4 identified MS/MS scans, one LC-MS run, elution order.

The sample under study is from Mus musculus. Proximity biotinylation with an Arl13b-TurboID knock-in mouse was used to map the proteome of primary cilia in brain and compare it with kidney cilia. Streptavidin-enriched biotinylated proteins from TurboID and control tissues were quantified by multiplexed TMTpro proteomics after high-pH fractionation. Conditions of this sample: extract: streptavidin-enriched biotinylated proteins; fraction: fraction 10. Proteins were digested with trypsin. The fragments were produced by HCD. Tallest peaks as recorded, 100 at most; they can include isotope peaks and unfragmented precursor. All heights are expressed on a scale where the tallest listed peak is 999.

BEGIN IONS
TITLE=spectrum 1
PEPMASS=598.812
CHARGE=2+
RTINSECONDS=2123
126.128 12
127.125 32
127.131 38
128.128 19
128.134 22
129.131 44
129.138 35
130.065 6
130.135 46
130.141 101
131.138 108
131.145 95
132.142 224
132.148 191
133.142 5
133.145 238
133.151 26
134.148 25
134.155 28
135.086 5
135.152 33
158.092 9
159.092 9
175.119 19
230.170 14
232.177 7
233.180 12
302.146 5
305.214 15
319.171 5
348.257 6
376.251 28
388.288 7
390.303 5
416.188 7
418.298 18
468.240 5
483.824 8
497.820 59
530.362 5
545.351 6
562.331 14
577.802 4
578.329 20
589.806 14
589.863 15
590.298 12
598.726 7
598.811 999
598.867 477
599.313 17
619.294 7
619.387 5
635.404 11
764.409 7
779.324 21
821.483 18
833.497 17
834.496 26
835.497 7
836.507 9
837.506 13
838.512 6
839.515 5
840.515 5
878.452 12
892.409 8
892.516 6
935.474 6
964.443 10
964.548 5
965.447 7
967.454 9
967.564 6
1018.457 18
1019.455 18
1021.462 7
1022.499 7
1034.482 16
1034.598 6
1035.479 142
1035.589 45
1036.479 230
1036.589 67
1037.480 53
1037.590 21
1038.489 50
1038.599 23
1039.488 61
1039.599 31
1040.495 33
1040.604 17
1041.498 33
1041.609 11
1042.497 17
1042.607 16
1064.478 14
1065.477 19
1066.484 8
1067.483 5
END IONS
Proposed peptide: [+304.2071]-LC[+57.0215]WNGSR [0.99]
Modified residues: a TMTpro tag on the N-terminus and carbamidomethylation on C2
Share of listed intensity explained: 58%
Residues the ladder does not order: none
Assignments:
- tag reporter, 126.128
- tag reporter, 127.125
- tag reporter, 127.131
- tag reporter, 128.128
- tag reporter, 128.134
- tag reporter, 129.131
- tag reporter, 129.138
- tag reporter, 130.135
- tag reporter, 130.141
- tag reporter, 131.138
- tag reporter, 131.145
- tag reporter, 132.142
- tag reporter, 132.148
- tag reporter, 133.142
- tag reporter, 133.145
- tag reporter, 133.151
- tag reporter, 134.148
- tag reporter, 134.155
- tag reporter, 135.152
- y1-NH3, 158.092
- Imm-W, 159.092
- y1, 175.119
- y3-NH3, 302.146
- tag ion, 305.214
- y3, 319.171
- a1, 390.303
- y4-NH3, 416.188
- b1, 418.298
- b2, 578.329
- prec-H2O 2+, 589.806
- prec-NH3 2+, 590.298
- prec 2+, 598.811
- prec 2+ isotope, 599.313
- y5, 619.294
- b3, 764.409
- y6, 779.324
- b4, 878.452
- b5, 935.474
- b6, 1022.499

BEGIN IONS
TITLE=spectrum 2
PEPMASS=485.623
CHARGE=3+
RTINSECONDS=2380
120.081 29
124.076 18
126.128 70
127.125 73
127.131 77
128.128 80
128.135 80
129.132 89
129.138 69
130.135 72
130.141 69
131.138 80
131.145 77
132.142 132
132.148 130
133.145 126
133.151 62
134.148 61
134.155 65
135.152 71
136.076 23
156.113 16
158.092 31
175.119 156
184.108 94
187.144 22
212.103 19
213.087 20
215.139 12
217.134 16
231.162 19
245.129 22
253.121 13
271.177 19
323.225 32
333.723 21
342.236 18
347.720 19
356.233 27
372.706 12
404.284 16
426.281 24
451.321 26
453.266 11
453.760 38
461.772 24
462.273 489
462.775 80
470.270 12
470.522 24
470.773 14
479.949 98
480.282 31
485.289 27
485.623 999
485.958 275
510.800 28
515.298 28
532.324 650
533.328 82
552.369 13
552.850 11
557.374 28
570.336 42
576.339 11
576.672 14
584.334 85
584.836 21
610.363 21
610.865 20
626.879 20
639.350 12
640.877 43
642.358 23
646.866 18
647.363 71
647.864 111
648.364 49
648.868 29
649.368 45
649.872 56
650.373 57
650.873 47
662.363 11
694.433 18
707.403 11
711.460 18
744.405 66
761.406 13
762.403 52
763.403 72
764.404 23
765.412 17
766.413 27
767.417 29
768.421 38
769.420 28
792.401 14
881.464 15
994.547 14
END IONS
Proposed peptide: [+304.2071]-RLHPDPFLR [0.99]
Modified residues: a TMTpro tag on the N-terminus
Share of listed intensity explained: 77%
Residues the ladder does not order: P4-D5
Assignments:
- Imm-F, 120.081
- tag reporter, 126.128
- tag reporter, 127.125
- tag reporter, 127.131
- tag reporter, 128.128
- tag reporter, 128.135
- tag reporter, 129.132
- tag reporter, 129.138
- tag reporter, 130.135
- tag reporter, 130.141
- tag reporter, 131.138
- tag reporter, 131.145
- tag reporter, 132.142
- tag reporter, 132.148
- tag reporter, 133.145
- tag reporter, 133.151
- tag reporter, 134.148
- tag reporter, 134.155
- tag reporter, 135.152
- y1-NH3, 158.092
- y1, 175.119
- internal PD, 213.087
- internal PF-CO, 217.134
- b1 2+, 231.162
- internal PF, 245.129
- y2-NH3, 271.177
- b3-NH3 2+, 347.720
- b3 2+, 356.233
- y6 2+, 372.706
- b5-H2O 2+, 453.266
- b5-NH3 2+, 453.760
- b5 2+, 462.273
- b5 2+ isotope, 462.775
- prec-NH3 3+, 479.949
- prec-NH3 3+ isotope, 480.282
- prec 3+, 485.623
- prec 3+ isotope, 485.958
- b6 2+, 510.800
- y4-NH3, 515.298
- y4, 532.324
- y4 isotope, 533.328
- b2-NH3, 557.374
- b7 2+, 584.334
- b7 2+ isotope, 584.836
- b8 2+, 640.877
- b3-NH3, 694.433
- b3, 711.460
- y6, 744.405
- y7, 881.464
- y8, 994.547

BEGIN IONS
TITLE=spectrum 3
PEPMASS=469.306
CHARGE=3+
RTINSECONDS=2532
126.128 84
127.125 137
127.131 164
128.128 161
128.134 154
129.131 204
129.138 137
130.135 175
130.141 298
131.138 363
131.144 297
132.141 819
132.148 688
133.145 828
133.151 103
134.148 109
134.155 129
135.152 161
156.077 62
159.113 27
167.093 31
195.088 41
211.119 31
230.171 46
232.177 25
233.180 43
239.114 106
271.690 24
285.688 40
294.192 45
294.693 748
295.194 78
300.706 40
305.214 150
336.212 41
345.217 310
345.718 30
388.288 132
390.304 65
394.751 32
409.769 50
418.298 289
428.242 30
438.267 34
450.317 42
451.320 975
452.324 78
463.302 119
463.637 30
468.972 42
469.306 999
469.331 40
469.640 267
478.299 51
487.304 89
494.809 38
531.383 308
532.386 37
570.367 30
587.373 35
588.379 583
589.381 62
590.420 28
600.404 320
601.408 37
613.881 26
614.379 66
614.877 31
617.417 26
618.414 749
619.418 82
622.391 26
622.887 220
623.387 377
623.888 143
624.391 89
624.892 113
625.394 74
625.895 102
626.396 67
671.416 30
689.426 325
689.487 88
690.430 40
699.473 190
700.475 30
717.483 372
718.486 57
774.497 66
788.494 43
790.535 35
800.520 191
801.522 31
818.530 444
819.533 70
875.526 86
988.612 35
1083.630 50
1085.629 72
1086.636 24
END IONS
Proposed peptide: [+304.2071]-LLSVTHK[+304.2071] [0.99]
Modified residues: a TMTpro tag on the N-terminus and a TMTpro tag on K7
Share of listed intensity explained: 85%
Residues the ladder does not order: none
Assignments:
- tag reporter, 126.128
- tag reporter, 127.125
- tag reporter, 127.131
- tag reporter, 128.128
- tag reporter, 128.134
- tag reporter, 129.131
- tag reporter, 129.138
- tag reporter, 130.135
- tag reporter, 130.141
- tag reporter, 131.138
- tag reporter, 131.144
- tag reporter, 132.141
- tag reporter, 132.148
- tag reporter, 133.145
- tag reporter, 133.151
- tag reporter, 134.148
- tag reporter, 134.155
- tag reporter, 135.152
- internal TH-CO, 211.119
- internal TH, 239.114
- y2 2+, 294.693
- y2 2+ isotope, 295.194
- tag ion, 305.214
- y3-H2O 2+, 336.212
- y3 2+, 345.217
- y3 2+ isotope, 345.718
- a1, 390.304
- y4 2+, 394.751
- b1, 418.298
- y5 2+, 438.267
- y1, 451.320
- y1 isotope, 452.324
- prec-H2O 3+, 463.302
- prec-H2O 3+ isotope, 463.637
- prec 3+, 469.306
- prec 3+ isotope, 469.640
- b6 2+, 478.299
- y6 2+, 494.809
- b2, 531.383
- b2 isotope, 532.386
- y2-H2O, 570.367
- y2, 588.379
- y2 isotope, 589.381
- a3, 590.420
- b3-H2O, 600.404
- b3-H2O isotope, 601.408
- b3, 618.414
- b3 isotope, 619.418
- y3-H2O, 671.416
- y3, 689.426
- a4, 689.487
- y3 isotope, 690.430
- b4-H2O, 699.473
- b4-H2O isotope, 700.475
- b4, 717.483
- b4 isotope, 718.486
- y4, 788.494
- a5, 790.535
- b5-H2O, 800.520
- b5-H2O isotope, 801.522
- b5, 818.530
- b5 isotope, 819.533
- y5, 875.526
- y6, 988.612

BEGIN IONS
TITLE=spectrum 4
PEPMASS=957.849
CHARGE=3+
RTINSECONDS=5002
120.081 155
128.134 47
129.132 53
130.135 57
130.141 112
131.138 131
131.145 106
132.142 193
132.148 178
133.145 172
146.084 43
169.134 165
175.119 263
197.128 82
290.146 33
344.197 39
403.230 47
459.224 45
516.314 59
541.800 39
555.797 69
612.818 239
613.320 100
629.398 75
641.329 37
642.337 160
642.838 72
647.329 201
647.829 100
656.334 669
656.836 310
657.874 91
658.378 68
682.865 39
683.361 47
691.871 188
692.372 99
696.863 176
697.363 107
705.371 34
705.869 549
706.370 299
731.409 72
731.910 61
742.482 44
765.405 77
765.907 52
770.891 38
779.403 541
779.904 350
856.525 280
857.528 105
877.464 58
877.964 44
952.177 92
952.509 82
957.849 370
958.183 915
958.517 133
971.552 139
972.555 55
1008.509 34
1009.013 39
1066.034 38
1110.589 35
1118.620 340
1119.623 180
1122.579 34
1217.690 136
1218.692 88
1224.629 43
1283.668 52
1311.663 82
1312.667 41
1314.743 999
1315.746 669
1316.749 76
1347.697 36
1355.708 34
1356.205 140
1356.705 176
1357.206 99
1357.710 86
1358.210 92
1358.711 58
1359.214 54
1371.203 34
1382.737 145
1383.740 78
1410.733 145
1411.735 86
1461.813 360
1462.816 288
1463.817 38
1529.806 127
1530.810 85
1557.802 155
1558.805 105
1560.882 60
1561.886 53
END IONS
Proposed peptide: [+304.2071]-REFTGSQNSVFPVFDNLLLLDR [0.99]
Modified residues: a TMTpro tag on the N-terminus
Share of listed intensity explained: 88%
Residues the ladder does not order: R1-Q7
Assignments:
- Imm-F, 120.081
- tag reporter, 128.134
- tag reporter, 129.132
- tag reporter, 130.135
- tag reporter, 130.141
- tag reporter, 131.138
- tag reporter, 131.145
- tag reporter, 132.142
- tag reporter, 132.148
- tag reporter, 133.145
- internal PV-CO, 169.134
- y1, 175.119
- internal PV, 197.128
- y2, 290.146
- internal VFP, 344.197
- y3, 403.230
- internal PVFD, 459.224
- y4, 516.314
- b7 2+, 555.797
- b8 2+, 612.818
- b8 2+ isotope, 613.320
- y5, 629.398
- b9-H2O 2+, 647.329
- b9-H2O 2+ isotope, 647.829
- b9 2+, 656.334
- b9 2+ isotope, 656.836
- y11 2+, 657.874
- y11 2+ isotope, 658.378
- b10-H2O 2+, 696.863
- b10-H2O 2+ isotope, 697.363
- b10 2+, 705.869
- b10 2+ isotope, 706.370
- y12 2+, 731.409
- y12 2+ isotope, 731.910
- y6, 742.482
- b11-NH3 2+, 770.891
- b11 2+, 779.403
- b11 2+ isotope, 779.904
- y7, 856.525
- y7 isotope, 857.528
- b13 2+, 877.464
- b13 2+ isotope, 877.964
- prec-NH3 3+, 952.177
- prec-NH3 3+ isotope, 952.509
- prec 3+, 957.849
- prec 3+ isotope, 958.183
- prec 3+ 2nd isotope, 958.517
- y8, 971.552
- y8 isotope, 972.555
- b15 2+, 1008.509
- b15 2+ isotope, 1009.013
- b7, 1110.589
- y9, 1118.620
- y9 isotope, 1119.623
- y10, 1217.690
- y10 isotope, 1218.692
- b8, 1224.629
- a9, 1283.668
- b9, 1311.663
- b9 isotope, 1312.667
- y11, 1314.743
- y11 isotope, 1315.746
- y11 2nd isotope, 1316.749
- a10, 1382.737
- a10 isotope, 1383.740
- b10, 1410.733
- b10 isotope, 1411.735
- y12, 1461.813
- y12 isotope, 1462.816
- y12 2nd isotope, 1463.817
- a11, 1529.806
- a11 isotope, 1530.810
- b11, 1557.802
- b11 isotope, 1558.805
- y13, 1560.882
- y13 isotope, 1561.886